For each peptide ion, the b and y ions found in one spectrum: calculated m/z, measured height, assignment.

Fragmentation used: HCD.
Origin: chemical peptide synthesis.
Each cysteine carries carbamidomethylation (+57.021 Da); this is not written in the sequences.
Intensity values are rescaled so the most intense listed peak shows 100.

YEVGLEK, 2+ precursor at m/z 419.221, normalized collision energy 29
#1 mz:147.113 | abundance:17 | label:y1
#2 mz:276.155 | abundance:21 | label:y2
#3 mz:293.113 | abundance:46 | label:b2
#4 mz:389.239 | abundance:8 | label:y3
#5 mz:392.182 | abundance:2 | label:b3
#6 mz:446.261 | abundance:47 | label:y4
#7 mz:545.329 | abundance:100 | label:y5
#8 mz:674.372 | abundance:50 | label:y6
#9 mz:691.330 | abundance:27 | label:b6

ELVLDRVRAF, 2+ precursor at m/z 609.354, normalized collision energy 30
#1 mz:166.086 | abundance:8 | label:y1
#2 mz:237.123 | abundance:8 | label:y2
#3 mz:243.134 | abundance:38 | label:b2
#4 mz:324.701 | abundance:100 | label:y5²⁺
#5 mz:342.202 | abundance:17 | label:b3
#6 mz:382.214 | abundance:6 | label:y6²⁺
#7 mz:488.290 | abundance:36 | label:y8²⁺
#8 mz:491.296 | abundance:39 | label:b8²⁺
#9 mz:492.293 | abundance:15 | label:y4
#10 mz:526.814 | abundance:15 | label:b9²⁺
#11 mz:544.832 | abundance:58 | label:y9²⁺
#12 mz:763.421 | abundance:14 | label:y6
#13 mz:876.505 | abundance:6 | label:y7
#14 mz:975.573 | abundance:50 | label:y8

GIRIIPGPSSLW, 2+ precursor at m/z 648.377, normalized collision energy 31
#1 mz:171.113 | abundance:2 | label:b2
#2 mz:205.097 | abundance:33 | label:y1
#3 mz:318.181 | abundance:15 | label:y2
#4 mz:325.721 | abundance:4 | label:b6²⁺
#5 mz:327.214 | abundance:8 | label:b3
#6 mz:354.232 | abundance:4 | label:b7²⁺
#7 mz:402.758 | abundance:12 | label:b8²⁺
#8 mz:440.298 | abundance:10 | label:b4
#9 mz:446.274 | abundance:5 | label:b9²⁺
#10 mz:489.790 | abundance:10 | label:b10²⁺
#11 mz:546.332 | abundance:3 | label:b11²⁺
#12 mz:553.382 | abundance:100 | label:b5
#13 mz:589.298 | abundance:6 | label:y5
#14 mz:650.435 | abundance:3 | label:b6
#15 mz:707.456 | abundance:36 | label:b7
#16 mz:743.372 | abundance:52 | label:y7
#17 mz:891.541 | abundance:9 | label:b9
#18 mz:978.573 | abundance:34 | label:b10
#19 mz:1091.657 | abundance:34 | label:b11